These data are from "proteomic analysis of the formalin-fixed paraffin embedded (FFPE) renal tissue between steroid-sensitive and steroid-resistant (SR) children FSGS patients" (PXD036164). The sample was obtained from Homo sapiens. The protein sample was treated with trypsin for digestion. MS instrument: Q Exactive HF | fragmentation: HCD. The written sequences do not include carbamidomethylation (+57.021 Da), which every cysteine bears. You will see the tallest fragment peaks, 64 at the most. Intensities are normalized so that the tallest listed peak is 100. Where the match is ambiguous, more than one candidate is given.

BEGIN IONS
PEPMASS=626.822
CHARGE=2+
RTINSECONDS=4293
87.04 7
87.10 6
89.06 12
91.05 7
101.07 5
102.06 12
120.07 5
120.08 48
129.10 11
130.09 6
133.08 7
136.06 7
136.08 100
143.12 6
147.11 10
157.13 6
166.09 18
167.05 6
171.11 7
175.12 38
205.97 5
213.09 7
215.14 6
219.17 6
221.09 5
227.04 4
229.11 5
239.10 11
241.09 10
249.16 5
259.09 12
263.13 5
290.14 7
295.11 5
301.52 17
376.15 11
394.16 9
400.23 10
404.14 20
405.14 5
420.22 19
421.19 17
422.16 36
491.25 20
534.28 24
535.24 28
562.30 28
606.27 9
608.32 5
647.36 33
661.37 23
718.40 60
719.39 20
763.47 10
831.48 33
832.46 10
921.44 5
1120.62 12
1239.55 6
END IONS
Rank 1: (fo)-ETYLAILMDR
How sure: 0.85
Elemental formula: C55H89N13O18S | Monoisotopic mass: 1251.6169 Da | Intensity explained: 50% | Protein match: Succinate--CoA ligase [GDP-forming] subunit beta, mitochondrial (SUCLG2, Q96I99) | Residues: 151-160 | Taxon: Homo sapiens
Explained peaks:
  175.12 y1
  290.14 y2
  421.19 y3
  534.28 y4
  647.36 y5
  718.40 y6
  831.48 y7
  259.09 b2
  422.16 b3
  535.24 b4
  606.27 b5
  241.09 b2-H2O
  404.14 b3-H2O
  394.16 a3
  102.06 imm(E)
  136.08 imm(Y)